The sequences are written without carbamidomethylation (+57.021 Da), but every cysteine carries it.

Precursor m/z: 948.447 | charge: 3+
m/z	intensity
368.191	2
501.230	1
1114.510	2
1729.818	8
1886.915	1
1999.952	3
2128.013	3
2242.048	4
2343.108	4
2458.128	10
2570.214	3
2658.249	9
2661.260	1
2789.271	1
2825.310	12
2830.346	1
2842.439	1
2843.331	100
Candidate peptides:
* GQSIDTNQNGVPDELESYLDKTYEK | highly likely
Theoretical neutral mass: 2842.3145 Da
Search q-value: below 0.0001
Neutral mass: 2842.319 Da
Order taken from the database: G1-Q2, S3-I4, N9-V11, P12-K25
Assignments:
- 368.19: b4-H2O
- 501.23: b5
- 1114.51: b11
- 1729.82: y14
- 1999.95: y17
- 2128.01: y18
- 2242.05: y19
- 2343.11: y20
- 2458.13: y21
- 2658.25: y23
- 2843.33: precursor

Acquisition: In terms of species, the sample is from Flavobacterium johnsoniae. The digesting enzyme was trypsin. Recorded on timsTOF Pro.